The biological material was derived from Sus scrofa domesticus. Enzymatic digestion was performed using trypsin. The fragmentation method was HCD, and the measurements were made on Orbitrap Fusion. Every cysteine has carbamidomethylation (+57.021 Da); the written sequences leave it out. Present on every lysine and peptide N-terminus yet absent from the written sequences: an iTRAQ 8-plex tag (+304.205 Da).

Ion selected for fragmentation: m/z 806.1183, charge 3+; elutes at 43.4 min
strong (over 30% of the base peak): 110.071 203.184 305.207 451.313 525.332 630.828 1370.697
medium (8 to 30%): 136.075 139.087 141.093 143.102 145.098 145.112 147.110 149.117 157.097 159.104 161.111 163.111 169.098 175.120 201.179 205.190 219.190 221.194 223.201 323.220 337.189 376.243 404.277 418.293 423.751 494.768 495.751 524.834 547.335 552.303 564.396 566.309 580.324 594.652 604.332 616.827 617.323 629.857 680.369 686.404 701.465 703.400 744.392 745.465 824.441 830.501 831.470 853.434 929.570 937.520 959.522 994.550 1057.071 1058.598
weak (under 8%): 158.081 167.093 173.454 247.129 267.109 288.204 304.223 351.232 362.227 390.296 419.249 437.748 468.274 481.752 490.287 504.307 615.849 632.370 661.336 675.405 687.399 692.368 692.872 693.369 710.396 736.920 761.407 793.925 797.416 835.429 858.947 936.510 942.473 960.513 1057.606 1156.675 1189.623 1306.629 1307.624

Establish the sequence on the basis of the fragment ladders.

Precursor (3+) at m/z 806.1183: neutral mass 2415.333 Da.

y ladder (C-terminus first), start = water + proton (19.018):
y1 451.313: +432.295 = K(+304.21)
y2 564.396: +113.083 = L/I
y3 701.465: +137.069 = H
y4 830.501: +129.036 = E
y5 929.570: +99.069 = V
Remaining mass between the last y ion and MH+: 1486.77 = an open gap

b fragments, read from the N-terminus, starting with one proton (1.007):
b1 418.293: +417.286 = L/I with the terminal +304.21
b2 547.335: +129.042 = E
b3 710.396: +163.061 = Y
b ion 824.441: +114.045 = possibly N, or G + G
b ion 937.520: +113.079 = L/I
b ion 994.550: +57.030 = G

Across the two ladders, b 994.550 to the complement of y 929.570: 493.23 = an open gap

Reading, N- to C-terminus: LEY(114.045 Da)LG(493.23 Da)VEHLK (unresolved stretches are given as masses). L = Leu or Ile.

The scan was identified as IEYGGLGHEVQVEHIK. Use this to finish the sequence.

The gap of 114.045 is GG, calculated 114.043.
The gap of 493.23 is HEVQ, calculated 493.228.
The whole peptide comes to 2415.337 Da, against 2415.333 measured.

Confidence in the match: firm
Interpreted peaks:
m/z 451.31: y1 +K
m/z 564.40: y2 +I
m/z 701.47: y3 +H
m/z 351.23: y3^2+
m/z 830.50: y4 +E
m/z 929.57: y5 +V
m/z 418.29: b1 +I
m/z 547.34: b2 +E
m/z 710.40: b3 +Y
m/z 824.44: b5 +GG
m/z 937.52: b6 +L
m/z 994.55: b7 +G
m/z 566.31: b8^2+ +H
m/z 630.83: b9^2+ +E
m/z 680.37: b10^2+ +V
m/z 744.39: b11^2+ +Q
m/z 793.93: b12^2+ +V
m/z 703.40: y9-NH3^2+
m/z 390.30: a1
m/z 110.07: immonium H
m/z 136.08: immonium Y